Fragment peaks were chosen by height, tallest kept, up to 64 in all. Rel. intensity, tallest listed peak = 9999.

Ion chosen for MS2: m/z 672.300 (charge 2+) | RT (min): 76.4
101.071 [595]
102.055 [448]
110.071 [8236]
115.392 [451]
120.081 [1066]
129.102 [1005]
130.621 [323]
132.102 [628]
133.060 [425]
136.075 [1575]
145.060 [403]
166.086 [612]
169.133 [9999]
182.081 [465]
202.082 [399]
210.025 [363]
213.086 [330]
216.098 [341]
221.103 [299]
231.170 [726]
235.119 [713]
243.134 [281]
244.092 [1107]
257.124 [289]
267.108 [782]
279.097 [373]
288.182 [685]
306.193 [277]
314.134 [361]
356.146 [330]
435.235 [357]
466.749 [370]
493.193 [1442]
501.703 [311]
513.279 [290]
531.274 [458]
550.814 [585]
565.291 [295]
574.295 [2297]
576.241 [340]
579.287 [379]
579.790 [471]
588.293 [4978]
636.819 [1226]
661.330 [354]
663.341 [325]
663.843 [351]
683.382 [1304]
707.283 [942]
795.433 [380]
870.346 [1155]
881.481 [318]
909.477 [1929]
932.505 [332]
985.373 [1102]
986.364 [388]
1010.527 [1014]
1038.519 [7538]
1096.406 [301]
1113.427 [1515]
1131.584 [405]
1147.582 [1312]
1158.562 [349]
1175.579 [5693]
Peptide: SGGMKDMYDQVL
Probability: 0.90
Modifications: none; Chemical formula: C56H90N14O20S2; Theoretical neutral mass: 1342.5897 Da; Bond coverage: 8 of 11; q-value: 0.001
Peak annotations: {"imm Q": 101.071, "y1": 132.102, "imm Y": 136.075, "b2": 145.060, "b3": 202.082, "y2": 231.170, "b9^2+": 493.193, "b6": 576.241, "b7": 707.283, "b8": 870.346, "b9": 985.373, "b10-NH3": 1096.406, "b10": 1113.427}

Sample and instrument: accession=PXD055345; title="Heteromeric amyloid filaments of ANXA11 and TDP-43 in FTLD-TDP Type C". The biological material was derived from Homo sapiens. Recorded for this sample: material: prefrontal cortex, sarkosyl-insoluble filament extract; clinical group: FTLD-TDP type C; extract: sarkosyl-insoluble, chymotrypsin digest; fraction: 2. The sample was digested using chymotrypsin. Setup: Q Exactive Plus, HCD.